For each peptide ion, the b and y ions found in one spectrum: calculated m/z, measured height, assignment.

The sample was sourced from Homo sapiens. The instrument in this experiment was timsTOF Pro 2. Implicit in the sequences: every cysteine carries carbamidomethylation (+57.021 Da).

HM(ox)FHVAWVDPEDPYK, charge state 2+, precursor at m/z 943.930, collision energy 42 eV
407.2289 , 56 y(3)
432.1700 , 71 b(3)
522.2559 , 70 y(4)
569.2289 , 67 b(4)
668.2973 , 99 b(5)
739.3345 , 71 b(6)
748.3512 , 100 y(6)
863.3781 , 57 y(7)
962.4465 , 25 y(8)
1139.5092 , 47 b(9)
1455.6903 , 43 y(12)

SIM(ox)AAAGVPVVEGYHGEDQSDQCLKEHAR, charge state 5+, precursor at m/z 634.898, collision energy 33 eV
348.1588 , 42 b(3)
377.2219 , 31 y(6)(2+)
419.1959 , 100 b(4)
490.2330 , 94 b(5)
512.2576 , 88 y(4)
521.2665 , 56 y(8)(2+)
561.2701 , 50 b(6)
578.7800 , 31 y(9)(2+)
618.2916 , 58 b(7)
622.2960 , 18 y(10)(2+)
640.3525 , 71 y(5)
686.3253 , 58 y(11)(2+)
717.3600 , 53 b(8)
753.4366 , 51 y(6)
808.3601 , 74 y(13)(2+)
836.8708 , 96 y(14)(2+)
905.4003 , 53 y(15)(2+)
913.4672 , 76 y(7)
913.4811 , 71 b(10)
986.9319 , 42 y(16)(2+)
1015.4427 , 46 y(17)(2+)
1079.9640 , 62 y(18)(2+)
1129.4982 , 31 y(19)(2+)
1129.5051 , 35 b(22)(2+)
1227.5587 , 33 y(21)(2+)
1243.5848 , 23 y(10)

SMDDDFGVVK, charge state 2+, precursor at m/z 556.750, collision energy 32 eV
345.2496 , 34 y(3)
402.2711 , 56 y(4)
549.3395 , 47 y(5)
664.3665 , 34 y(6)
779.3934 , 68 y(7)
894.4203 , 100 y(8)
1025.4608 , 27 y(9)

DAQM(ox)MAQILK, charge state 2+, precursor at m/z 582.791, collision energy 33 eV
260.1969 , 67 y(2)
315.1299 , 44 b(3)
373.2809 , 43 y(3)
462.1653 , 33 b(4)
501.3395 , 100 y(4)
572.3766 , 54 y(5)
664.2429 , 58 b(6)
703.4171 , 55 y(6)
850.4525 , 33 y(7)
905.3856 , 20 b(8)

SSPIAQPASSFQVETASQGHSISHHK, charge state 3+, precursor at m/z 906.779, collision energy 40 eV
385.2082 , 18 b(4)
456.2453 , 64 b(5)
508.2627 , 71 y(4)
584.3038 , 100 b(6)
681.3566 , 58 b(7)
902.4591 , 37 y(8)
940.4559 , 98 y(17)(2+)
1068.0168 , 77 y(20)(2+)
1132.0461 , 54 y(21)(2+)
1167.5647 , 64 y(22)(2+)
1224.1067 , 70 y(23)(2+)
1272.6332 , 38 y(24)(2+)
1601.7805 , 38 b(16)

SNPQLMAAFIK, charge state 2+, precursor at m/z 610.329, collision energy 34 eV
260.1969 , 13 y(2)
427.1936 , 43 b(4)
540.2776 , 48 b(5)
549.3395 , 74 y(5)
680.3800 , 81 y(6)
742.3552 , 52 b(7)
793.4641 , 100 y(7)
921.5226 , 59 y(8)
1018.5754 , 48 y(9)

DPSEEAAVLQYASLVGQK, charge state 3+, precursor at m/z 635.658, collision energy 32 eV
275.1714 , 100 y(2)
429.1616 , 54 b(4)
431.2613 , 41 y(4)
433.2425 , 63 y(8)(2+)
544.3453 , 52 y(5)
558.2042 , 78 b(5)
629.2413 , 68 b(6)
631.3774 , 85 y(6)
700.2784 , 74 b(7)
702.4145 , 65 y(7)
799.3469 , 56 b(8)
865.4778 , 63 y(8)
912.4309 , 73 b(9)
993.5364 , 48 y(9)

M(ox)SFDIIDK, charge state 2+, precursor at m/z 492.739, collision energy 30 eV
235.0747 , 54 b(2)
262.1397 , 50 y(2)
375.2238 , 18 y(3)
382.1431 , 38 b(3)
488.3079 , 72 y(4)
497.1701 , 53 b(4)
603.3348 , 76 y(5)
610.2542 , 43 b(5)
750.4033 , 100 y(6)
837.4352 , 52 y(7)

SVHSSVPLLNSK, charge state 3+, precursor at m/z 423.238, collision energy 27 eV
324.1666 , 33 b(3)
348.1877 , 7 y(3)
461.2718 , 31 y(4)
498.2307 , 45 b(5)
574.3559 , 46 y(5)
597.2991 , 100 b(6)
671.4086 , 58 y(6)

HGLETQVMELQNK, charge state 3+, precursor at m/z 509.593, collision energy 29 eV
261.1557 , 10 y(2)
308.1717 , 48 b(3)
383.1981 , 96 b(7)(2+)
437.2143 , 43 b(4)
502.2984 , 46 y(4)
538.2620 , 45 b(5)
631.3409 , 70 y(5)
666.3206 , 100 b(6)
762.3815 , 62 y(6)
765.3890 , 30 b(7)
861.4499 , 34 y(7)
896.4294 , 21 b(8)
1025.4720 , 40 b(9)